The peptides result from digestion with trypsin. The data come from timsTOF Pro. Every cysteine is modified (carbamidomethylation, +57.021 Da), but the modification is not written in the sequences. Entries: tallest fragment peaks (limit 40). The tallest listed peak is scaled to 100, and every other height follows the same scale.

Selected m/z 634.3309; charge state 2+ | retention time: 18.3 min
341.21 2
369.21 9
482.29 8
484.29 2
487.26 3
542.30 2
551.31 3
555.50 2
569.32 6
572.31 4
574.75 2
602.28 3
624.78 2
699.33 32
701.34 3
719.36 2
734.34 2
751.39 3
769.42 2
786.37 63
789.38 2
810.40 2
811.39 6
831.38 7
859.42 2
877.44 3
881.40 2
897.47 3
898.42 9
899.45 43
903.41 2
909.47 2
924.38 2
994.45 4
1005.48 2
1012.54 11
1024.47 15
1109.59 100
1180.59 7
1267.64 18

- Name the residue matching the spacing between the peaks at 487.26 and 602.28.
  The gap equals 115.02 and corresponds to aspartate (D), which has a residue mass of 115.03.

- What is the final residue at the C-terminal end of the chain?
  Arginine, symbol R.

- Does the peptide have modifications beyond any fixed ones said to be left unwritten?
  No.

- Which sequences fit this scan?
  SAPLLSPDQPSR, probability 0.99

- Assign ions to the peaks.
  - 341.21: a4
- 369.21: b4
- 482.29: b5
- 487.26: y4
- 551.31: b6-H2O
- 569.32: b6
- 602.28: y5
- 699.33: y6
- 786.37: y7
- 899.45: y8
- 909.47: b9
- 1012.54: y9
- 1109.59: y10